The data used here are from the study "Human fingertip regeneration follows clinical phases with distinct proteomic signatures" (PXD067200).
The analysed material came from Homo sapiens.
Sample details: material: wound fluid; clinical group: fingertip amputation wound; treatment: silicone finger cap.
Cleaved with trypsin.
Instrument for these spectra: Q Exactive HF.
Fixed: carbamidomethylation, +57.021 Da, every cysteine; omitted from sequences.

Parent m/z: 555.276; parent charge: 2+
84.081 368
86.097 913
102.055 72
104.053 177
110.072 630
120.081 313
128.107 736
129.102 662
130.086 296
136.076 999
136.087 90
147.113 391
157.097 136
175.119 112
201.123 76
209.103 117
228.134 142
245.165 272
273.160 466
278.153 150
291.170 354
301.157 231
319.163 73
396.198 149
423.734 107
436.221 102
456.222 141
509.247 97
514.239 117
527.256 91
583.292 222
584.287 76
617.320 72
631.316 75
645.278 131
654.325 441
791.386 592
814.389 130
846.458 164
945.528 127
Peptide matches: {"[+42.0106]-LYHAFSAMK": 0.80}
Fragment annotation:
y1 +K 147.113
y2 +M 278.153
y4 +SA 436.221
y5 +F 583.292
y6 +A 654.325
y7 +H 791.386
y7++ 396.198
b2 +[+42.0106]-LY 319.163
b3 +H 456.222
b4 +A 527.256
y1-H2O 129.102
y1-NH3 130.086
b2-H2O 301.157
b4-H2O 509.247
b7-H2O 814.389
a1 128.107
a2 291.170
int HA 209.103
imm(K-NH3) 84.081
imm(L/I) 86.097
imm(M) 104.053
imm(H) 110.072
imm(F) 120.081
imm(Y) 136.076